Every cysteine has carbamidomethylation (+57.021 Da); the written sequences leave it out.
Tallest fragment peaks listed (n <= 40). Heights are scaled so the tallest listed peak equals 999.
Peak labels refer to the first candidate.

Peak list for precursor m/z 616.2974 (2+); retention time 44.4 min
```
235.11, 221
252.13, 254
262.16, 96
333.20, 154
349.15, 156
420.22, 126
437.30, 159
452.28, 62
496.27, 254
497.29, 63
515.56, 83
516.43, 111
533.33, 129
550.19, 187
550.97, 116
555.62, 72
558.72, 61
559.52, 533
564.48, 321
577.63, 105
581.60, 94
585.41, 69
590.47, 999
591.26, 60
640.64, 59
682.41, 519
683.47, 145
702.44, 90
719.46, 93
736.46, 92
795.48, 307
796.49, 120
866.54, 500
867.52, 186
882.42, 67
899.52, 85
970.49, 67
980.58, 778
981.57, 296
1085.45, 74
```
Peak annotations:
y_2 262.16
y_3 333.20
y_4 496.27
y_5 682.41
y_6 795.48
y_7 866.54
y_8 980.58
y_9++ 559.52
b_2 252.13
b_4 437.30
b_6 736.46
b_7 899.52
b_8 970.49
b_9 1085.45
b_2-NH3 235.11
b_3-NH3 349.15
b_4-NH3 420.22
b_5-NH3 533.33
b_6-NH3 719.46
b_7-NH3 882.42
y_4 iso1 497.29
y_5 iso1 683.47
y_6 iso1 796.49
y_7 iso1 867.52
y_8 iso1 981.57
Assignment: NHNAIWYADK (99%)
Modified residues: none; Molecular formula: C56H78N16O16; Precursor mass error: +1.7 ppm; Intensity explained: 69%; Bonds covered: 9 of 9; From protein: Small ribosomal subunit protein uS3 (rpsC, Q601K8); Species: Mesomycoplasma hyopneumoniae; Precursor neutral mass: 1230.580 Da; Residues whose order the peaks leave open: none

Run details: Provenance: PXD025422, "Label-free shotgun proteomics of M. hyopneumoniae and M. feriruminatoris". Organisms in this study: Mesomycoplasma hyopneumoniae 232 and Mycoplasma feriruminatoris. Conditions of this sample: strain: 232; material: cells; medium: Hayflick medium without glucose with 0.5% sodium pyruvate; time: 48 h growth. Proteolytic enzyme: trypsin. Setup: LTQ Orbitrap Velos, CID. Fragment m/z values are accurate only to about 0.5.